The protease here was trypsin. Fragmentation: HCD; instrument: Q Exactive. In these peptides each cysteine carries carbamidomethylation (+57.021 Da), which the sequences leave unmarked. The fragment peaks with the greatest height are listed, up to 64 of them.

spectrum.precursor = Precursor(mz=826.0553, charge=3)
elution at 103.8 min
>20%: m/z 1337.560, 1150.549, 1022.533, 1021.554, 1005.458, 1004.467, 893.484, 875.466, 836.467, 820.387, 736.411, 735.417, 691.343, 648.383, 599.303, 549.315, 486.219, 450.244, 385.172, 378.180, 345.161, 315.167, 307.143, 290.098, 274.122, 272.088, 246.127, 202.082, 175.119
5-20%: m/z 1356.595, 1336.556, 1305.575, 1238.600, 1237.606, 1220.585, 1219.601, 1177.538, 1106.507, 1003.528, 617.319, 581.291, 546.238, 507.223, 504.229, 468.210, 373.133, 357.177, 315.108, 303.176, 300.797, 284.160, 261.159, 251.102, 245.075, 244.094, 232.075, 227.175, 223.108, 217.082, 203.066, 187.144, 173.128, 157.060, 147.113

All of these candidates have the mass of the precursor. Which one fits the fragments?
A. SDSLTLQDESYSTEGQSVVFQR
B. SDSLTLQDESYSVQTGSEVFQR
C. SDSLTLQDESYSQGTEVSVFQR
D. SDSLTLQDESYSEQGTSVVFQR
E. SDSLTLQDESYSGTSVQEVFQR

D fits best. Matched b and y ion counts: 11 for A, 9 for B, 11 for C, 14 for D and 9 for E.

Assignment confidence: very strong
Matched peaks:
y8+: 893.484
y4+: 549.315
p-NH3+++: 820.387
y3+: 450.244
y6+: 735.417
y1+: 175.119
y9+: 1021.554
b3-H2O+: 272.088
y7+: 836.467
y5+: 648.383
b3+: 290.098
b5-H2O+: 486.219
y8-H2O+: 875.466
b4-H2O+: 385.172
b6-H2O+: 599.303
y2+: 303.176
y11+ iso1: 1238.600
y11+: 1237.606
b5+: 504.229
b2+: 203.066
internal SY: 251.102
internal LQD: 357.177
internal ES: 217.082
internal SY-CO: 223.108
y11-H2O+: 1219.601
y11-NH3+: 1220.585
internal DE: 245.075
y9-H2O+: 1003.528
internal QD: 244.094
internal QDE: 373.133
b6+: 617.319